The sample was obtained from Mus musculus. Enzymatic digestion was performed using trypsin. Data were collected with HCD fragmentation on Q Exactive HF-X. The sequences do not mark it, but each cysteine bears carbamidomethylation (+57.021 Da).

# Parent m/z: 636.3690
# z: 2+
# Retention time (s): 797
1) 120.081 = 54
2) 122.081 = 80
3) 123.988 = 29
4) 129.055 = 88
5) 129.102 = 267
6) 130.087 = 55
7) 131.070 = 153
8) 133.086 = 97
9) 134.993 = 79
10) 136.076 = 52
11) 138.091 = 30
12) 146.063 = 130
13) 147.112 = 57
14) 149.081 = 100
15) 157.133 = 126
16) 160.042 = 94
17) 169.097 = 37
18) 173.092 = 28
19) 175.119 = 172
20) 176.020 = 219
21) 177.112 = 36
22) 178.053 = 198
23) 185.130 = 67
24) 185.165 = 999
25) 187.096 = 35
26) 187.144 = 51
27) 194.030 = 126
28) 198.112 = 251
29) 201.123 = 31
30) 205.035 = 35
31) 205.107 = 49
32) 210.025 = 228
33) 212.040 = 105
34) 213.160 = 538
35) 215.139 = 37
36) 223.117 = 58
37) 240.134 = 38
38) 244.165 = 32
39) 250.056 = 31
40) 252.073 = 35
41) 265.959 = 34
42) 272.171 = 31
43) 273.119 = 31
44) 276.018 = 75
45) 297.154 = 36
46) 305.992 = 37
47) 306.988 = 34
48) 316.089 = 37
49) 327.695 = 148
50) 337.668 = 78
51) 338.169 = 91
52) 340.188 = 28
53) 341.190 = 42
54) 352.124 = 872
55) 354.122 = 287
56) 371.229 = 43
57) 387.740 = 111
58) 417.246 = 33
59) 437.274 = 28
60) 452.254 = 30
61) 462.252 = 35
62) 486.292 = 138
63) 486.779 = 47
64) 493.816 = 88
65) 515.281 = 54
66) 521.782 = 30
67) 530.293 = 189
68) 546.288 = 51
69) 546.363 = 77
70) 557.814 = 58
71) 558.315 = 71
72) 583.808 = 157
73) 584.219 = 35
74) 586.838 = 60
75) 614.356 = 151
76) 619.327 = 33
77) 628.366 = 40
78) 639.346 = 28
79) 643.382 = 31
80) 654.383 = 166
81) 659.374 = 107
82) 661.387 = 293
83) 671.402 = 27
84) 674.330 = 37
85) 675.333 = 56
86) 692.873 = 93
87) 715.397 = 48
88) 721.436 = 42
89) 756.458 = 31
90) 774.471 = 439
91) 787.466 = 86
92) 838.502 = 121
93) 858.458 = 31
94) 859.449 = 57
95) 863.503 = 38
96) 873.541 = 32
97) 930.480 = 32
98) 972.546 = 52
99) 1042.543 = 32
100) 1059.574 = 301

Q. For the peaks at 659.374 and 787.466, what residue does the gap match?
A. The distance between the peaks is 128.092, which fits the residue mass of lysine (K), 128.095.

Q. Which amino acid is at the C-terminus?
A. Arginine, symbol R.

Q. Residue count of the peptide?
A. Length: 11 residues.

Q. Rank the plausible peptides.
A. VISGQKLEIER (confidence 99%)

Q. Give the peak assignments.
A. y1 (175.119); a2 (185.165); b2 (213.160); SGQ internal (273.119); KLE internal (371.229); y3 (417.246); y8^2 (486.779); y9-NH3^2 (521.782); y9^2 (530.293); y4 (546.288); y10^2 (586.838); y5 (659.374); y6 (787.466); y8 (972.546); y9-NH3 (1042.543); y9 (1059.574)

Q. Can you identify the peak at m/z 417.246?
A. Peak at m/z 417.246, assigned y3: the last 3 residues (IER), charge 1+.

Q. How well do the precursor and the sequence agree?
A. Error -0.8 ppm vs. calculated m/z 636.3695.